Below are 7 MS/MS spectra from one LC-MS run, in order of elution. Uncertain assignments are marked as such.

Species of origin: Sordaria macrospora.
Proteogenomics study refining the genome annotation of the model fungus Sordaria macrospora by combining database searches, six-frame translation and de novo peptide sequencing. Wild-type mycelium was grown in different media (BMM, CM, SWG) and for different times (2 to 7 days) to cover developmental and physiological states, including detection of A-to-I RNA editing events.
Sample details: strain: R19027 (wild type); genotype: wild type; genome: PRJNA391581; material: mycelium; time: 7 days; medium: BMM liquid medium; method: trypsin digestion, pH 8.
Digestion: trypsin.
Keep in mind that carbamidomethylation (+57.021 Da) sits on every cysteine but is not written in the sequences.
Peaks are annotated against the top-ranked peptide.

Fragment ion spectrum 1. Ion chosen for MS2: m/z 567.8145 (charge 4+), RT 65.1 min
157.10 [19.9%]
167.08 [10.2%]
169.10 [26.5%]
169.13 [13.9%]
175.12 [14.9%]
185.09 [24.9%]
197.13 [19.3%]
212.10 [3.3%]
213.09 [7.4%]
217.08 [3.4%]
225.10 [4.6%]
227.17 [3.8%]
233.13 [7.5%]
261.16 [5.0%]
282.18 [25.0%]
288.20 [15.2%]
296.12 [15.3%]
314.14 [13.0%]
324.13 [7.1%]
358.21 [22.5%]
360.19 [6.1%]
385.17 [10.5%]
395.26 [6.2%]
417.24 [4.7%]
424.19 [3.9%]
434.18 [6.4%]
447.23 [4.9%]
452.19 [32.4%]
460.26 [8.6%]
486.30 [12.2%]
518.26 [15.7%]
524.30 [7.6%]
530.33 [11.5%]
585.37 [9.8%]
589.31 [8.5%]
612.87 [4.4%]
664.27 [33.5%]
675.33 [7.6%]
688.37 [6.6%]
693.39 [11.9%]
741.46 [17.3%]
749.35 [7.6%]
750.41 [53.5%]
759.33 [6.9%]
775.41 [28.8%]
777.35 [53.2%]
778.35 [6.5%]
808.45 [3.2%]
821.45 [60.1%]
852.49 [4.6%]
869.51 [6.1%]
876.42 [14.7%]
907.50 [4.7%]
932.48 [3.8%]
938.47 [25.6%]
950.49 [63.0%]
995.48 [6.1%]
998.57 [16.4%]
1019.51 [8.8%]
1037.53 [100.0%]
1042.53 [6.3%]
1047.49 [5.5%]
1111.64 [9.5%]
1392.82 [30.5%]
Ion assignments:
m/z 225.10: a2
m/z 261.16: y2
m/z 282.18: int(PAL)
m/z 324.13: b3
m/z 358.21: y3
m/z 395.26: int(PALL)
m/z 434.18: b4-H2O
m/z 452.19: b4
m/z 486.30: y4
m/z 524.30: int(PALLE)
m/z 585.37: y5
m/z 612.87: y11²⁺
m/z 664.27: b6
m/z 741.46: y7
m/z 749.35: a7
m/z 759.33: b7-H2O
m/z 777.35: b7
m/z 852.49: y8-NH3
m/z 869.51: y8
m/z 876.42: b8
m/z 998.57: y9
m/z 1111.64: y10
m/z 1392.82: y13
Candidate sequences:
- N(deam)HAQPDIVPALLEQGVVKPNK 0.98
Elemental formula: C101H166N28O31 | Matched intensity: 34% | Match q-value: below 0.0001 | Protein's organism: Sordaria macrospora | Observed mass: 2267.229 Da

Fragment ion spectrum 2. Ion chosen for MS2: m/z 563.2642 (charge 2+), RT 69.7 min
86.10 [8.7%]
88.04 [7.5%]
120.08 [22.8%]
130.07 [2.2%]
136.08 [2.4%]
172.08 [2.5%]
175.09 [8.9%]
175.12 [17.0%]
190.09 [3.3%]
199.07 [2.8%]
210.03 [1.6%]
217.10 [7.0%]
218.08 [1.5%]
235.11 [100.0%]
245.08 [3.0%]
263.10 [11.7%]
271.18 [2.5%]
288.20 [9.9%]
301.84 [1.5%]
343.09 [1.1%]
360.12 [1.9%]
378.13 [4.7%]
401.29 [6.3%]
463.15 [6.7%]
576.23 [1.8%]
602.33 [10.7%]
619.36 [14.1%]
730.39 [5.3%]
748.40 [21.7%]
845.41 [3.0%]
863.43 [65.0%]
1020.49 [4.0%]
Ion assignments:
m/z 86.10: L/I immonium
m/z 88.04: a1
m/z 120.08: F immonium
m/z 175.12: y1
m/z 235.11: a2
m/z 245.08: int(DE)
m/z 263.10: b2
m/z 271.18: y2-NH3
m/z 288.20: y2
m/z 360.12: b3-H2O
m/z 378.13: b3
m/z 401.29: y3
m/z 463.15: int(DEW(diox))
m/z 576.23: int(DEW(diox)I)
m/z 602.33: y4-NH3
m/z 619.36: y4
m/z 730.39: y5-H2O
m/z 748.40: y5
m/z 845.41: y6-H2O
m/z 863.43: y6
Candidate sequences:
- DFDEW(diox)ILR 0.90
Elemental formula: C51H72N12O17 | Matched intensity: 89% | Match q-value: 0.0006 | Protein's organism: Sordaria macrospora | Observed mass: 1124.514 Da

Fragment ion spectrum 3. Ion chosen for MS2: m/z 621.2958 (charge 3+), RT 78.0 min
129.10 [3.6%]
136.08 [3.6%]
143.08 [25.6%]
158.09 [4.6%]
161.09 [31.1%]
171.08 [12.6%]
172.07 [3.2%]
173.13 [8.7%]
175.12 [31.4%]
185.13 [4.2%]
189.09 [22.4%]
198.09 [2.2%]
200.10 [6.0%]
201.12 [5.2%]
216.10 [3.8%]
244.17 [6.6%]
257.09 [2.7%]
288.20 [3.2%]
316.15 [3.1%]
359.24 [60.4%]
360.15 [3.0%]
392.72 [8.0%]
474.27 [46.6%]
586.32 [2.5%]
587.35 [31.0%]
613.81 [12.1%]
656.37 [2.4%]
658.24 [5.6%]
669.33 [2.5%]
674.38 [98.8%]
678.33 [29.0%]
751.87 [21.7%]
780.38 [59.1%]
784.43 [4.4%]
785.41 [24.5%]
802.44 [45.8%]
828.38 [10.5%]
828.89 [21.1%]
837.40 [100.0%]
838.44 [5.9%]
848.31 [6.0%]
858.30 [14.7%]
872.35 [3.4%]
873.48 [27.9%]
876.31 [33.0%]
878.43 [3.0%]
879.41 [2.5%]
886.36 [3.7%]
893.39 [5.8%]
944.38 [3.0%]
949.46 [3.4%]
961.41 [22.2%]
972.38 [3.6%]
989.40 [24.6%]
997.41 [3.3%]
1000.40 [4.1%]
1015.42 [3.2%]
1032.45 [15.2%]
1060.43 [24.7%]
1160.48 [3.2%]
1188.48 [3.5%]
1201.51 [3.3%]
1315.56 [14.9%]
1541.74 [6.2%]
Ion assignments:
m/z 158.09: y1-NH3
m/z 161.09: a2
m/z 171.08: b2-H2O
m/z 172.07: int(NG)
m/z 173.13: int(SL-CO)
m/z 175.12: y1
m/z 185.13: int(LA)
m/z 189.09: b2
m/z 198.09: int(TN-H2O)
m/z 200.10: int(AQ)
m/z 201.12: int(SL)
m/z 216.10: int(TN)
m/z 288.20: y2
m/z 316.15: int(SLD)
m/z 359.24: y3
m/z 360.15: b4
m/z 392.72: y7-H2O²⁺
m/z 474.27: y4
m/z 587.35: y5
m/z 656.37: y6-H2O
m/z 658.24: b6
m/z 669.33: y12-H2O²⁺
m/z 674.38: y6
m/z 678.33: y12²⁺
m/z 751.87: y13²⁺
m/z 780.38: y14²⁺
m/z 784.43: y7-H2O
m/z 785.41: y7-NH3
m/z 802.44: y7
m/z 828.89: y15-NH3²⁺
m/z 837.40: y15²⁺
m/z 858.30: b8-H2O
m/z 873.48: y8
m/z 876.31: b8
m/z 879.41: y16-NH3²⁺
m/z 961.41: a9
m/z 972.38: b9-NH3
m/z 989.40: b9
m/z 1032.45: a10
m/z 1060.43: b10
m/z 1188.48: b11
m/z 1541.74: y14-H2O
Candidate sequences:
- STNGFEMSLAQSLDAIR, carrying a sodium ion in place of a proton (+21.982 Da) at an undetermined site 0.90
Protein's organism: Sordaria macrospora | Observed mass: 1860.866 Da

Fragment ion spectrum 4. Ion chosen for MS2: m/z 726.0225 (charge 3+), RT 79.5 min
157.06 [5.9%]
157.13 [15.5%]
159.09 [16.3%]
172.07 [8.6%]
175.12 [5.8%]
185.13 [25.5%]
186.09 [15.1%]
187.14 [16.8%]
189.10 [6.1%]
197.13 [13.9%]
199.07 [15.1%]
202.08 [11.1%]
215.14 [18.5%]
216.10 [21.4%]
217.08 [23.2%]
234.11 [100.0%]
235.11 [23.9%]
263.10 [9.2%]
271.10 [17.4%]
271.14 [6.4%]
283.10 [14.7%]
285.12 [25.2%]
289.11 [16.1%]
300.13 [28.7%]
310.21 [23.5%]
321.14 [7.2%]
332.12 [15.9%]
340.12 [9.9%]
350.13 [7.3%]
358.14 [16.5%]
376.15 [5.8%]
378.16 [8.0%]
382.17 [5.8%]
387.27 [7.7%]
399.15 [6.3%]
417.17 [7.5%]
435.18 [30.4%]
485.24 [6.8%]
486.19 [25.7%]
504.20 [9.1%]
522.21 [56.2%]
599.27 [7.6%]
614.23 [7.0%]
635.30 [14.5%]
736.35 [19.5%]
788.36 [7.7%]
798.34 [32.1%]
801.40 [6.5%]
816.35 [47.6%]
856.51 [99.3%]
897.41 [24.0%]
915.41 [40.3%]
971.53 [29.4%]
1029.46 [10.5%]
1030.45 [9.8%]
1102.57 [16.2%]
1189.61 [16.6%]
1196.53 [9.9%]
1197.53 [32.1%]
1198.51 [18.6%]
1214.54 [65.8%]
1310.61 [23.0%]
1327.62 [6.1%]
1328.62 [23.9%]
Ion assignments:
m/z 157.13: a2
m/z 159.09: W immonium
m/z 172.07: int(NG)
m/z 185.13: b2
m/z 186.09: int(GQ)
m/z 187.14: int(IT-CO)
m/z 197.13: int(IT-H2O)
m/z 202.08: int(SGG)
m/z 215.14: int(IT)
m/z 216.10: y2-H2O
m/z 217.08: y2-NH3
m/z 234.11: y2
m/z 271.14: int(VNG)
m/z 289.11: int(SGGS)
m/z 300.13: int(NGQ)
m/z 321.14: y3
m/z 378.16: y4
m/z 417.17: y5-H2O
m/z 435.18: y5
m/z 504.20: y6-H2O
m/z 522.21: y6
m/z 635.30: y7
m/z 736.35: y8
m/z 788.36: a8
m/z 798.34: b8-H2O
m/z 816.35: b8
m/z 897.41: b9-H2O
m/z 915.41: b9
m/z 1029.46: b10
m/z 1196.53: b12-H2O
m/z 1197.53: b12-NH3
m/z 1214.54: b12
m/z 1310.61: b13-NH3
m/z 1327.62: b13
Candidate sequences:
- LASEDGGWVNGQIITISGGSSQ 0.99
Elemental formula: C92H146N26O35 | Matched intensity: 62% | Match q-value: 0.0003 | Protein's organism: Sordaria macrospora | Observed mass: 2175.046 Da | Specificity: one end was not made by the enzyme

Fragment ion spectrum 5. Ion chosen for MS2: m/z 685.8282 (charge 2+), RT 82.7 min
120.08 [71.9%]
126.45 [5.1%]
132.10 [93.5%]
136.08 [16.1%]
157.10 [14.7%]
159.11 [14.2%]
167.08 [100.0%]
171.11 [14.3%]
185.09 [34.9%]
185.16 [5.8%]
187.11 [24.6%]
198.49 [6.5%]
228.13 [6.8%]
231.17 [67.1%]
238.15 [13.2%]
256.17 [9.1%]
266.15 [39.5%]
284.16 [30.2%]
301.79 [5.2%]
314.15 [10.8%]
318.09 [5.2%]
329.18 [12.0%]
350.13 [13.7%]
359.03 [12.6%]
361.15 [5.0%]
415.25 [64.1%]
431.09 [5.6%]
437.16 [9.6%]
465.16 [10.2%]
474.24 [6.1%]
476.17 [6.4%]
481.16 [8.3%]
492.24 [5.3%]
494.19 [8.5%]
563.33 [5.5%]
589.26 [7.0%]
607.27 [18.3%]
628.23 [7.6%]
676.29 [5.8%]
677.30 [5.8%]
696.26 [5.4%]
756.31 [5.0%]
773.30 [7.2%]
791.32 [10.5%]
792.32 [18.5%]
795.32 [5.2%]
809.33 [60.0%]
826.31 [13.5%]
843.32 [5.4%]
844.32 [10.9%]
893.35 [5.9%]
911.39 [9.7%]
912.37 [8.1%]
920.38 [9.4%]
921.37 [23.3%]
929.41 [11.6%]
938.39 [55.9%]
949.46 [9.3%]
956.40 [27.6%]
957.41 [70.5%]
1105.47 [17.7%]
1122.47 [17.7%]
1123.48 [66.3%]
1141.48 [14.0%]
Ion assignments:
m/z 120.08: F immonium
m/z 132.10: y1
m/z 136.08: Y immonium
m/z 157.10: int(PS-CO)
m/z 159.11: int(SV-CO)
m/z 167.08: int(PS-H2O)
m/z 171.11: b2
m/z 185.09: int(PS)
m/z 187.11: int(SV)
m/z 228.13: b3
m/z 231.17: y2
m/z 266.15: int(PSV-H2O)
m/z 284.16: int(PSV)
m/z 318.09: int(DSD)
m/z 329.18: b4
m/z 350.13: int(SDF)
m/z 415.25: y4
m/z 437.16: int(GTYD)
m/z 465.16: int(DSDF)
m/z 474.24: b5-H2O
m/z 481.16: int(YDSD)
m/z 492.24: b5
m/z 589.26: b6-H2O
m/z 607.27: b6
m/z 676.29: b7-H2O
m/z 791.32: b8-H2O
m/z 809.33: b8
m/z 938.39: b9-H2O
m/z 956.40: b9
m/z 1122.47: b11-H2O
Candidate sequences:
- LGGTYDSDFPSVL 0.99
Elemental formula: C62H91N13O22 | Matched intensity: 67% | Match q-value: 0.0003 | Protein's organism: Sordaria macrospora | Observed mass: 1369.642 Da | Specificity: one end was not made by the enzyme

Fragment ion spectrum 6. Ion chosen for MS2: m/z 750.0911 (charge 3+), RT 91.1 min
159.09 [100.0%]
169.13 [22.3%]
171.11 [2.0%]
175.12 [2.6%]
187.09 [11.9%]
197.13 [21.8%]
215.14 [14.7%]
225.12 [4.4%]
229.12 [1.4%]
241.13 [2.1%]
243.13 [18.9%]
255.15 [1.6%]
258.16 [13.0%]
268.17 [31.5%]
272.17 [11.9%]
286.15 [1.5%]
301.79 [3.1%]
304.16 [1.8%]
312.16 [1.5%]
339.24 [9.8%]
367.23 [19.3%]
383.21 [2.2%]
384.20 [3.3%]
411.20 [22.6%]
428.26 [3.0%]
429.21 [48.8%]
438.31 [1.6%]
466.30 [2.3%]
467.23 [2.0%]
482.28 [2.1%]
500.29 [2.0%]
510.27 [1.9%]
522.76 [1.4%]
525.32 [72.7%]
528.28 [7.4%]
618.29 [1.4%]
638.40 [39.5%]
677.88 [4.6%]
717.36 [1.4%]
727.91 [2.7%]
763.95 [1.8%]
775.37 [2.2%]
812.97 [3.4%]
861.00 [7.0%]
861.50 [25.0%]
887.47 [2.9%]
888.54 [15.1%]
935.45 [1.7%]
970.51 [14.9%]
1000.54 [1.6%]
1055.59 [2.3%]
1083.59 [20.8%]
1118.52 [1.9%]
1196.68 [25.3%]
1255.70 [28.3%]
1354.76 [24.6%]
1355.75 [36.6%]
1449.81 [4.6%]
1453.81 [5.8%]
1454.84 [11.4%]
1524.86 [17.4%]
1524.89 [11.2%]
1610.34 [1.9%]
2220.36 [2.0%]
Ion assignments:
m/z 159.09: W immonium
m/z 169.13: int(VP-CO)
m/z 171.11: int(VA)
m/z 175.12: y1
m/z 197.13: int(VP)
m/z 215.14: a2
m/z 225.12: b2-H2O
m/z 243.13: b2
m/z 255.15: y2-NH3
m/z 268.17: int(PVA)
m/z 272.17: y2
m/z 367.23: int(VPVA)
m/z 383.21: int(WVP)
m/z 411.20: b3-H2O
m/z 428.26: y4
m/z 429.21: b3
m/z 466.30: int(PVAVV)
m/z 482.28: int(WVPV)
m/z 500.29: a4
m/z 510.27: b4-H2O
m/z 525.32: y5
m/z 528.28: b4
m/z 638.40: y6
m/z 677.88: y13²⁺
m/z 861.00: y17²⁺
m/z 888.54: y8
m/z 1255.70: y12
m/z 1354.76: y13
m/z 1453.81: y14
m/z 1524.86: y15
Candidate sequences:
- ELWVPVAVVN(-nh3)GNVHILPGVPR 0.35
- ELWVPVAVVNGN(-nh3)VHILPGVPR 0.35
Same sequence; the site is what is uncertain.
Observed mass: 2247.251 Da

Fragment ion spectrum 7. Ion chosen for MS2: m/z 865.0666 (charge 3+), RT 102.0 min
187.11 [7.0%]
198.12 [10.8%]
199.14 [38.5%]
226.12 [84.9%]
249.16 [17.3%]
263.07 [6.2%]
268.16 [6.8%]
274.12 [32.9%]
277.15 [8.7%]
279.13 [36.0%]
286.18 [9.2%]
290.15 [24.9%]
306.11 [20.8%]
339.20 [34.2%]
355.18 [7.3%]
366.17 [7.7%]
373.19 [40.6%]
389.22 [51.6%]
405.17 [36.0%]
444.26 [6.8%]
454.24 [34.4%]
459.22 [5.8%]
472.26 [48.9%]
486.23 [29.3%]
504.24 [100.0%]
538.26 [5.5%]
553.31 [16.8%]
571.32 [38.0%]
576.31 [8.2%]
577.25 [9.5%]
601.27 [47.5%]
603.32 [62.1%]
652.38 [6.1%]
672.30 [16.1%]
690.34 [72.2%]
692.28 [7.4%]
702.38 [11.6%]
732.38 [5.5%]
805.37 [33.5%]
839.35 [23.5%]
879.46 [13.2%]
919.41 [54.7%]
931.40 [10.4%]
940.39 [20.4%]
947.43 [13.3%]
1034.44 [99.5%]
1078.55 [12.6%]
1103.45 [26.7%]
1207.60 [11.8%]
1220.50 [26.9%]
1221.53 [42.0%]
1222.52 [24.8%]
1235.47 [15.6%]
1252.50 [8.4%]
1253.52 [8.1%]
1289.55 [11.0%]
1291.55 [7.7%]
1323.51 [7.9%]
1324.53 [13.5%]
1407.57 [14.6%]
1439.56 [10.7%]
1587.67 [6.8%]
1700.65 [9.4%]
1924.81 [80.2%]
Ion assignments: nothing assigned
Candidate sequences: no peptide assigned
Observed mass: 2592.178 Da